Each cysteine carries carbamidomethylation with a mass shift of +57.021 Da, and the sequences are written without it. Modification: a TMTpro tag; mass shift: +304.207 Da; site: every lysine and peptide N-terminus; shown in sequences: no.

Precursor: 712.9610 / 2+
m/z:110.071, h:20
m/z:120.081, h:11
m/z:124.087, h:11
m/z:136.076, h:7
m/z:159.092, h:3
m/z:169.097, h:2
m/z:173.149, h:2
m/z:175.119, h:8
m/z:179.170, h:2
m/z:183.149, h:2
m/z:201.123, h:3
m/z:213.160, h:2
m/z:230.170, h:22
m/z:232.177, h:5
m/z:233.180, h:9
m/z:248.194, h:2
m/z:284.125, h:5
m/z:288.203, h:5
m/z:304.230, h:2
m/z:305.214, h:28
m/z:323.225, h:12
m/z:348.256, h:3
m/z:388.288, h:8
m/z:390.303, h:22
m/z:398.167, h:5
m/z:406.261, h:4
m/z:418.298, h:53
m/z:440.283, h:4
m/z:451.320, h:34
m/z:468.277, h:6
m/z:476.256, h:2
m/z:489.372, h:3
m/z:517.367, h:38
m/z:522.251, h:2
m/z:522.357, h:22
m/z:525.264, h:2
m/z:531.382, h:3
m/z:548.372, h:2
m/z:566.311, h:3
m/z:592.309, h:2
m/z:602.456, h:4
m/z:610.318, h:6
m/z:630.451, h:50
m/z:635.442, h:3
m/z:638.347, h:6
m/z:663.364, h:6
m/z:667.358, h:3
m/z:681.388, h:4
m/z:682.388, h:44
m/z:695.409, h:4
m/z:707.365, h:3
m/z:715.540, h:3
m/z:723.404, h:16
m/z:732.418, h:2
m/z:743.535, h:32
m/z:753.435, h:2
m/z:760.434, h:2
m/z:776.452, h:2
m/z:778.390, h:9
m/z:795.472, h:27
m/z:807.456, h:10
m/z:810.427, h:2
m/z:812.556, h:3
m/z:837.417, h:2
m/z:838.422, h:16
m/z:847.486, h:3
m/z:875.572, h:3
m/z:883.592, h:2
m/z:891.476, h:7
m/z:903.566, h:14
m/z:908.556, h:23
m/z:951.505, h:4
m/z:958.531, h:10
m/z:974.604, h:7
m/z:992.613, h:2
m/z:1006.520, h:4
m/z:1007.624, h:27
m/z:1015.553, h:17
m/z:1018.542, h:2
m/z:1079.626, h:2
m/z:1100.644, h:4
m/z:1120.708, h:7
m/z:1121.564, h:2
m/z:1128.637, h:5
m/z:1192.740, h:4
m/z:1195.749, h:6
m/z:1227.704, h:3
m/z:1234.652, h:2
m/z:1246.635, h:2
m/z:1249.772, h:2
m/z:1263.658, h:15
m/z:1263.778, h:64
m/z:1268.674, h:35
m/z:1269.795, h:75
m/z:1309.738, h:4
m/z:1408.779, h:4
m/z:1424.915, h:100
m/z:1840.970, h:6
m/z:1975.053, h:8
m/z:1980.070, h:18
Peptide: IVLICAK - 99%
Modified residues: only the fixed ones | Monoisotopic mass: 1423.9082 Da | Precursor mass error: -0.5 ppm | Intensity explained: 47% | Cleavages seen: 6 of 6
Peak annotations:
m/z 305.214: tag ion
m/z 390.303: a1
m/z 418.298: b1
m/z 451.320: y1
m/z 489.372: a2
m/z 517.367: b2
m/z 522.357: y2
m/z 602.456: a3
m/z 630.451: b3
m/z 682.388: y3
m/z 715.540: a4
m/z 743.535: b4
m/z 795.472: y4
m/z 875.572: a5
m/z 903.566: b5
m/z 908.556: y5
m/z 974.604: b6
m/z 1007.624: y6
m/z 1424.915: parent

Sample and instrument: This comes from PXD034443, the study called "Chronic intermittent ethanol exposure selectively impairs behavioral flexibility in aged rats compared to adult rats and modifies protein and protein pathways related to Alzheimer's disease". In terms of species, the sample is from Rattus norvegicus. Digestion enzyme: trypsin. The peptides were measured on Q Exactive HF.